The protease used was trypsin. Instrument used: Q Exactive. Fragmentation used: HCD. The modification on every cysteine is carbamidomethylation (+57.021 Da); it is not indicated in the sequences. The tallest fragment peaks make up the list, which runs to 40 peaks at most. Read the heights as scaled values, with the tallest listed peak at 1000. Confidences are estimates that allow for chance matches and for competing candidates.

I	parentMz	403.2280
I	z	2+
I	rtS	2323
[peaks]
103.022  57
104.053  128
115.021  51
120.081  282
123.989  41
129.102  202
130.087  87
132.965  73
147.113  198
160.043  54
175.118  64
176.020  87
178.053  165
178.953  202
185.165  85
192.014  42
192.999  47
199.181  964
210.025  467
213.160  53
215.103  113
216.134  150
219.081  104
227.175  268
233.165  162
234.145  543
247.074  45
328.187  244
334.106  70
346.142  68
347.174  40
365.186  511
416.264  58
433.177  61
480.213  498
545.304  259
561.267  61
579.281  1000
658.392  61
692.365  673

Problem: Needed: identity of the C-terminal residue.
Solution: Lysine, symbol K.

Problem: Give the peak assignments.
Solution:
ion	m/z
Imm-M	104.053
y1-H2O	129.102
y1-NH3	130.087
y1	147.113
int(LV-CO)	185.165
a2	199.181
int(LV)	213.160
int(VD)	215.103
y2-H2O	216.134
int(MS)	219.081
b2	227.175
y2	234.145
int(DM)	247.074
int(LVD)	328.187
int(DMS)	334.106
int(VDM)	346.142
y3-H2O	347.174
y3	365.186
int(VDMS)	433.177
y4	480.213
y5-H2O	561.267
y5	579.281
y6	692.365

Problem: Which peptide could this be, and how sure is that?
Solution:
1) ILVDMSK | 99%